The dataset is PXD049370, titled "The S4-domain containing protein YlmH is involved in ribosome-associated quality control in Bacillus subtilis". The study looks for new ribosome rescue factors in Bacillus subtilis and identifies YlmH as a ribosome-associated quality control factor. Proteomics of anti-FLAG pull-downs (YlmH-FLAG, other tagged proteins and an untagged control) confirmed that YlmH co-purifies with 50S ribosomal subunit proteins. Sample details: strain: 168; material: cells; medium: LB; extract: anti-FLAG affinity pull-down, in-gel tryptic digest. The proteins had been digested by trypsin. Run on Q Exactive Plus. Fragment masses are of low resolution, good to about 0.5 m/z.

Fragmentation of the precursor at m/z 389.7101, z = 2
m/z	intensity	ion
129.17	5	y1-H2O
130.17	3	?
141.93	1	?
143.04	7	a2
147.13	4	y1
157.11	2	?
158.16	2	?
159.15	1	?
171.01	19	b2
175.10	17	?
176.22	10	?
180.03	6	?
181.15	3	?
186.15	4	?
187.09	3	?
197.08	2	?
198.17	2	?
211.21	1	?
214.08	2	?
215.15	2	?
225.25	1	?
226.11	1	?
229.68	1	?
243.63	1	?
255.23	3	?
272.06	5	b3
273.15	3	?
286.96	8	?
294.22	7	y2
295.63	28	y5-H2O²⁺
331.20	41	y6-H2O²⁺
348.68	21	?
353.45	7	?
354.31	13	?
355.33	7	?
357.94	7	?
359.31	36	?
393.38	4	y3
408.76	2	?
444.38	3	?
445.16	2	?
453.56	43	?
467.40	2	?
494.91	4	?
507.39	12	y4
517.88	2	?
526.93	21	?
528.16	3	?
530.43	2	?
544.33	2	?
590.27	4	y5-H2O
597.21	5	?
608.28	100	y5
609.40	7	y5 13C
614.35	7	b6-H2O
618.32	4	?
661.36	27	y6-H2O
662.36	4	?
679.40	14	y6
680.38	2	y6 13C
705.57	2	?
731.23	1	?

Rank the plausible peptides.
VATNVM(+15.99)K (very high, 99%)

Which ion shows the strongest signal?
m/z: 608.28 | Ion: y5 | Description: the last 5 residues (TNVMK), charge 1+

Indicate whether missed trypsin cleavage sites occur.
It has none.

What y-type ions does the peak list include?
y1, y2, y3, y4, y5 and y6.